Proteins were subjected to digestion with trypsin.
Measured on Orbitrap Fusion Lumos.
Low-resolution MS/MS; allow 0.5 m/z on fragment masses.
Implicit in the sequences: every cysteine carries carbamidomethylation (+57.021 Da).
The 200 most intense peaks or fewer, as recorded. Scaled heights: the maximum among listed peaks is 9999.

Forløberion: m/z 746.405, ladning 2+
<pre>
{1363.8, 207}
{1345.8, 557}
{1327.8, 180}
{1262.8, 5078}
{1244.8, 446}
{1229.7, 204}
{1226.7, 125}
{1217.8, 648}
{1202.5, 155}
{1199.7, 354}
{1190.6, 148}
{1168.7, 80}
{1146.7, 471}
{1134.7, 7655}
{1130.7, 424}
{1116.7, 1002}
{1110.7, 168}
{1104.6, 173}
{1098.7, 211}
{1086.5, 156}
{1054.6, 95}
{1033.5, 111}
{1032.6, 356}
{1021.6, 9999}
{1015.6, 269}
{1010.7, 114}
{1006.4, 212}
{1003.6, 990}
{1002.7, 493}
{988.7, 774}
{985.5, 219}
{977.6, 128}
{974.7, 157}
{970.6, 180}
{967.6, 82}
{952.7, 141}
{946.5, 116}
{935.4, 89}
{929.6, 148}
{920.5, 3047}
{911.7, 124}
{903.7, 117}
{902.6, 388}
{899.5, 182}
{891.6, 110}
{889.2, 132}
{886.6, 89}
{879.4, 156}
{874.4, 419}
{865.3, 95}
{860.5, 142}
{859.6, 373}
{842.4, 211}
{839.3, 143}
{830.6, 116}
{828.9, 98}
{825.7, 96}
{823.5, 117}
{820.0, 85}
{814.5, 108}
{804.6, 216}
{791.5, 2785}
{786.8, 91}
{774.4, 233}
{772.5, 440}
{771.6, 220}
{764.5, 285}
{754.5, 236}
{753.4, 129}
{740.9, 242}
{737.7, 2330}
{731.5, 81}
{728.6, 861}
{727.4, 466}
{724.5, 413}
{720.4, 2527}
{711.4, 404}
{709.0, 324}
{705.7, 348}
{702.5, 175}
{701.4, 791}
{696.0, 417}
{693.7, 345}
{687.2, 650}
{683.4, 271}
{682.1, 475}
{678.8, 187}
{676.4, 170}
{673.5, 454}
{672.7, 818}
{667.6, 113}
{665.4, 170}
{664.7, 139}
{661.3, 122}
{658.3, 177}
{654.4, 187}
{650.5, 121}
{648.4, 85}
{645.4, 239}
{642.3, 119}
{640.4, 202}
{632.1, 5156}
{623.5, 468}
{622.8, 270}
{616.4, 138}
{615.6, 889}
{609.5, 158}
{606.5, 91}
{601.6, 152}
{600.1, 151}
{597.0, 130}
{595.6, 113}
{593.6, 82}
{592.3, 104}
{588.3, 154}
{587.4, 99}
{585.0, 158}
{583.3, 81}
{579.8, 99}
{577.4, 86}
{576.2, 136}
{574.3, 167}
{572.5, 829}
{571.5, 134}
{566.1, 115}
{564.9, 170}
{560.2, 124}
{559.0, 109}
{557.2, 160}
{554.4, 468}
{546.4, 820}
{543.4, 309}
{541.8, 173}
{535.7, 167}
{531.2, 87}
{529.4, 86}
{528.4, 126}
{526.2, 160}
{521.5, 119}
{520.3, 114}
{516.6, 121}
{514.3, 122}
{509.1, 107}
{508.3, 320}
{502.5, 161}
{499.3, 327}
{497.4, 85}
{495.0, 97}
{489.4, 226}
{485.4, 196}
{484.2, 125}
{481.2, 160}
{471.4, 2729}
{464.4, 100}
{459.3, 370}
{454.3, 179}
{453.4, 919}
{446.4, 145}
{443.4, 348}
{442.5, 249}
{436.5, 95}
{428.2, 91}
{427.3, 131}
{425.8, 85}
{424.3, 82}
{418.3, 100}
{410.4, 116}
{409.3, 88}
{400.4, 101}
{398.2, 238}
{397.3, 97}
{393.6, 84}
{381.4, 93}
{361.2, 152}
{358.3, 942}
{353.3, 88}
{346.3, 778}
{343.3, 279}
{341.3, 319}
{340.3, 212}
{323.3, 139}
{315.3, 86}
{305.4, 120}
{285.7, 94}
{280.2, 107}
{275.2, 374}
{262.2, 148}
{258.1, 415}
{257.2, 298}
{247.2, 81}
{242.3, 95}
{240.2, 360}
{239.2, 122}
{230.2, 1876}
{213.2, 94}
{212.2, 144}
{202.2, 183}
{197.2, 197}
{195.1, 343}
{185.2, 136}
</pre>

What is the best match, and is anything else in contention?
TQKLTEASSSLAQK
Confidence: very high

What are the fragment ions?
b2 230.2 | y2-H2O 257.2 | y2-NH3 258.1 | y2 275.2 | b3-H2O 340.3 | b3-NH3 341.3 | y3 346.3 | b3 358.3 | a4 443.4 | b4-H2O 453.4 | y4 459.3 | b4 471.4 | y5 546.4 | b5-H2O 554.4 | b5 572.5 | y6-H2O 615.6 | y6-H2O iso1 616.4 | y12^2 632.1 | y13^2 696.0 | b6 701.4 | y7 720.4 | parent-H2O^2 737.7 | b7-H2O 754.5 | b7 772.5 | y8-NH3 774.4 | y8 791.5 | b8 859.6 | b8 iso1 860.5 | y9-H2O 902.6 | y9-H2O iso1 903.7 | y9 920.5 | y10-H2O 1003.6 | b10-H2O 1015.6 | y10 1021.6 | y11-H2O 1116.7 | y11 1134.7 | b11 1146.7 | b12-H2O 1199.7 | b12 1217.8 | y12-H2O 1244.8 | y12 1262.8 | b13 1345.8

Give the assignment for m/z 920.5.
Assignment for m/z 920.5: y9, i.e. the last 9 residues (EASSSLAQK), charge 1+.

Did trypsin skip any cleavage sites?
1, after K3.

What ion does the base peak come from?
The identity of the m/z 1021.6 peak is y10: the last 10 residues (TEASSSLAQK), charge 1+.

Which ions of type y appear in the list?
y2, y3, y4, y5, y7, y8, y9, y10, y11, y12 and y13.